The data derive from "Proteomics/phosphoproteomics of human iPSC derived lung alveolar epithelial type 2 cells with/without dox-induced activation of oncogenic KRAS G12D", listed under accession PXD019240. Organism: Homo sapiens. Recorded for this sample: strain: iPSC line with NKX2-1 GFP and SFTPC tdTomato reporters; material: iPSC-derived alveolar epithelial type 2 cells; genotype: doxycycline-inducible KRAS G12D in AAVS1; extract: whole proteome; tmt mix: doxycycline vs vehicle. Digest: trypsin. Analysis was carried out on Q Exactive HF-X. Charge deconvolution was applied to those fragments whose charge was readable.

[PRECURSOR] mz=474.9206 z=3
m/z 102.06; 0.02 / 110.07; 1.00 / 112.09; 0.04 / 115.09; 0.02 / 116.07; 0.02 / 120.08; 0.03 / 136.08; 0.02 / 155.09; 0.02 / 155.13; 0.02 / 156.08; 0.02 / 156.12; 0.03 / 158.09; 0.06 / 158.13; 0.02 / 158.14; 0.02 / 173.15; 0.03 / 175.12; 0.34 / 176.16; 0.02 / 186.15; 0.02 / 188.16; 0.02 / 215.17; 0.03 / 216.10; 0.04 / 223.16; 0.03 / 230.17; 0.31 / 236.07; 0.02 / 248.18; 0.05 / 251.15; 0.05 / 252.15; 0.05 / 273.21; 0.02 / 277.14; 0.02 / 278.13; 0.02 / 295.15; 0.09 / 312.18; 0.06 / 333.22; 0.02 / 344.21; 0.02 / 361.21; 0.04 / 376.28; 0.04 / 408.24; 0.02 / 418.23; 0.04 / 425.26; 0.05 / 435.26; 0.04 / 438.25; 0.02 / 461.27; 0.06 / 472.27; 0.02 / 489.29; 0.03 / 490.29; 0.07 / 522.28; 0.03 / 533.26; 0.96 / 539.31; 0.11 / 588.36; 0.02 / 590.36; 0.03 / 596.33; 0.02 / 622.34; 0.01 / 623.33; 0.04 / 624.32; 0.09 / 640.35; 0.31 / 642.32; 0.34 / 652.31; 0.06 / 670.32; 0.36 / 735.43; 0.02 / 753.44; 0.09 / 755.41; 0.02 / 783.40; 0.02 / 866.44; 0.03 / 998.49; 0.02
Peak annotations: y1 +R (175.12) | y2 +H (312.18) | y3 +L (425.26) | y4 +N (539.31) | y5 +T (640.35) | y6 +L (753.44) | b1 +(+229.16)-M (361.21) | b2 +G (418.23) | b3 +D (533.26) | b4 +H (670.32) | b5 +L (783.40) | b7 +TN (998.49) | y1-NH3 (158.09) | y2-NH3 (295.15) | y3-NH3 (408.24) | y4-NH3 (522.28) | y5-H2O (622.34) | y5-NH3 (623.33) | y6-H2O (735.43) | b4-H2O (652.31) | b6-H2O (866.44) | a1 (333.22) | a4 (642.32) | a5 (755.41) | TN internal (216.10) | HL-CO internal (223.16) | HL internal (251.15) | imm. H (110.07) | imm. R-NH3 (112.09) | cleaved tag (230.17)
Putative IDs: {"(+229.16)-MGDHLTNLHR": "99%"}
Elemental formula: C57[13C]4H100N19[15N]O17S | Theoretical neutral mass: 1421.7401 Da | Precursor mass error: -0.1 ppm | Bond coverage: 9 of 9 | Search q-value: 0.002 | Source protein: Ferritin light chain (FTL, P02792) | Position in protein: 145-154 | Protein's organism: Homo sapiens | Order not fixed by the main ion series: none